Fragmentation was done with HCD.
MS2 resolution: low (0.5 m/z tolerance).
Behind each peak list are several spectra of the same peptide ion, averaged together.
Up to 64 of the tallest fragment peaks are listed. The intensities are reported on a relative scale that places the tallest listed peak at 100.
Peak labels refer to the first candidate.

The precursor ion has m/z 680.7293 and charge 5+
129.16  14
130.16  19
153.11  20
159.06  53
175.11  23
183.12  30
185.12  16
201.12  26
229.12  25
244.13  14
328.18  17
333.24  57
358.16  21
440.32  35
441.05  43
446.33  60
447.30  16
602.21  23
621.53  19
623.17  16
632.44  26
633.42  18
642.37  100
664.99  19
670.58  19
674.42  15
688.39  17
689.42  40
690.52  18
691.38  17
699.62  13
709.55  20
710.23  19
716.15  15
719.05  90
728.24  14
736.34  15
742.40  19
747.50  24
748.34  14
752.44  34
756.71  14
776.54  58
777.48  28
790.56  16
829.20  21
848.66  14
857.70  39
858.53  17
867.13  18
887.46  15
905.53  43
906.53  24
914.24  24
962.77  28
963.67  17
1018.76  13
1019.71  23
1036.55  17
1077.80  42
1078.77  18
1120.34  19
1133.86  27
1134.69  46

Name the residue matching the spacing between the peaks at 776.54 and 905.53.
Observed 128.99, residue mass 129.04, matched to glutamate (E).

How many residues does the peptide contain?
31 amino acid residues.

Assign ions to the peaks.
b20+++ at 719.05 | y4 at 446.33 | y7 at 776.54 | y3 at 333.24 | immonium W at 159.06 | y8 at 905.53 | b20++ at 1077.80 | y6 at 689.42 | y7 isotope at 777.48 | y5 at 632.44 | y8 isotope at 906.53 | y1 at 175.11 | y13++ at 709.55 | y6 isotope at 690.52 | y9 at 1036.55 | b3 at 328.18 | y4 isotope at 447.30 | y8-H2O at 887.46

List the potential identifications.
DDPIASQLHHPVVSHEYGNGLPMESGWIGTR [99%]